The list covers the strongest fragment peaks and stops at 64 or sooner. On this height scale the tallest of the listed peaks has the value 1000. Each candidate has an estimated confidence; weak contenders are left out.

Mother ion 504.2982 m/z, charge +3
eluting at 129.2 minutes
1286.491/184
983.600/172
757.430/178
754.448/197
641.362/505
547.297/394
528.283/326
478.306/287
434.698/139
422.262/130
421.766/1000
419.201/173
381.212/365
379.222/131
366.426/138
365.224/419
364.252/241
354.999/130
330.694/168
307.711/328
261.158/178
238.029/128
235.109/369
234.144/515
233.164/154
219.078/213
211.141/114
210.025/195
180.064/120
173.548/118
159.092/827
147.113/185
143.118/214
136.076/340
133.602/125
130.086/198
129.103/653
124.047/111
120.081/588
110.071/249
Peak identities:
mz,ion
147.113,y(1) +K
234.144,y(2) +S
381.212,y(3) +F
528.283,y(4) +F
641.362,y(5) +L
754.448,y(6) +I
419.201,b(3) +DFR
547.297,b(4) +K
757.430,b(6) +PL
379.222,b(6)++
983.600,b(8) +IL
129.103,y(1)-H2O
130.086,y(1)-NH3
235.109,a(2)
120.081,Imm-F
Interpretation: DFRKPLILFFSK (99%)
Calculated monoisotopic mass: 1509.8708 Da
Precursor error: +1.3 ppm
Matched intensity: 44%
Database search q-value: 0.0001
Observed mass: 1509.873 Da

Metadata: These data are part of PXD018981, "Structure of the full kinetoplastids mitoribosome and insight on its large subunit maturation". Species listed for the study: Leishmania tarentolae and Trypanosoma cruzi cruzi. The digest was prepared with trypsin. The instrument was Q Exactive.